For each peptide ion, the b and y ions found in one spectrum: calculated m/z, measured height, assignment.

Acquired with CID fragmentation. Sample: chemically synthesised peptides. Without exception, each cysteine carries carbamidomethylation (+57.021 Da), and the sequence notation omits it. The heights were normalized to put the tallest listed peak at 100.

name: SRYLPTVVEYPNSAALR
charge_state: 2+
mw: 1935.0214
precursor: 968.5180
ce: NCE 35
m_z: [288.2030,359.2401,407.2037,430.2773,446.2378,517.3093,520.2878,523.2875,560.2933,617.3406,631.3522,653.3455,660.3513,708.8777,710.3670,718.3882,728.4050,753.8830,765.4197,789.4016,817.4567,824.9201,846.9514,881.4622,891.4683,916.5251,1020.5109,1045.5676,1119.5793,1208.6310,1218.6477,1305.6837,1319.6954,1416.7482,1419.7267,1506.7587,1529.8323,1577.7958,1648.8330,1692.8955,1761.9170]
i: [1,1,5,4,1,4,12,1,1,2,5,2,1,5,4,7,33,1,5,12,12,4,4,5,100,26,25,88,41,36,14,1,10,87,8,5,12,5,8,24,23]
ion: ["y2+","y3+","b3+","y4+","y8++","y5+","b4+","b9++","y10++","b5+","y6+","b11++","y12++","y13++","b12++","b6+","y7+","b13++","y14++","b14++","b7+","b15++","y15++","b16++","y8+","b8+","y9+","b9+","y10+","b10+","y11+","b11+","y12+","y13+","b12+","b13+","y14+","b14+","b15+","y15+","b16+"]

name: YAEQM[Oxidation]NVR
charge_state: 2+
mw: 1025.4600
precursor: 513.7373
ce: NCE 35
m_z: [175.1190,235.1077,268.1365,274.1874,332.1658,364.1503,388.2303,396.6871,432.2056,492.2089,535.2657,639.2443,663.3243,753.2872,792.3669,852.3557,863.4040]
i: [19,46,1,12,2,19,35,38,18,11,39,6,62,3,100,14,16]
ion: ["y1+","b2+","y4++","y2+","y5++","b3+","y3+","y6++","y7++","b4+","y4+","b5+","y5+","b6+","y6+","b7+","y7+"]

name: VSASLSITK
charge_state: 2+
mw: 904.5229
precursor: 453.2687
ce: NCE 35
m_z: [147.1128,187.1077,248.1605,258.1448,281.1840,324.7000,345.1768,360.2185,361.2445,403.7346,448.2766,458.2609,545.2930,561.3607,648.3926,658.3770,719.4298,759.4247,806.4618]
i: [3,30,8,2,1,1,5,5,3,2,5,2,1,13,30,1,100,2,33]
ion: ["y1+","b2+","y2+","b3+","y5++","y6++","b4+","y7++","y3+","y8++","y4+","b5+","b6+","y5+","y6+","b7+","y7+","b8+","y8+"]